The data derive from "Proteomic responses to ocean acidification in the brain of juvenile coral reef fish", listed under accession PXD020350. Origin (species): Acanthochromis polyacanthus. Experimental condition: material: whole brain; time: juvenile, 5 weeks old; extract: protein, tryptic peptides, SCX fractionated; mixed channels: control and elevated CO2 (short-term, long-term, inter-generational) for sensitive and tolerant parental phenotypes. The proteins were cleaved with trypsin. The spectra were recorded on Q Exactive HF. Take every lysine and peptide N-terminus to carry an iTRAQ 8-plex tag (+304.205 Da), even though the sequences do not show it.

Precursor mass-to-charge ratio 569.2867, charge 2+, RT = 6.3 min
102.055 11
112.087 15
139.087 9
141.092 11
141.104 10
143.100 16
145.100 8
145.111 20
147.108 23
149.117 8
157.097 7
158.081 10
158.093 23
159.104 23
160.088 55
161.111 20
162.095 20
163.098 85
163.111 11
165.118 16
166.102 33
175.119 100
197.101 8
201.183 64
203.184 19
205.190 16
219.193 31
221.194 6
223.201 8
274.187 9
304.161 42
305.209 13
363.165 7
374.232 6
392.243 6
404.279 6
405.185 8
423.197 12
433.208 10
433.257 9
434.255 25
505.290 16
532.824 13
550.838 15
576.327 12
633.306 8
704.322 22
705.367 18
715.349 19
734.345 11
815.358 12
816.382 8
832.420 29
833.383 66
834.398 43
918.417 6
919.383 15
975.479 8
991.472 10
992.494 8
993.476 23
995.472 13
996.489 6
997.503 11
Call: EAAEEER
How sure: 99%
Calculated monoisotopic mass: 1136.5616 Da; Mass error: -2.4 ppm; Bonds covered: 6 of 6; Order not shown by the fragments: none
What each peak is: 175.119 y1, 304.161 y2, 433.208 y3, 704.322 y6, 434.255 b1, 505.290 b2, 576.327 b3, 705.367 b4, 158.093 y1-NH3, 102.055 E immonium, 112.087 R-NH3 immonium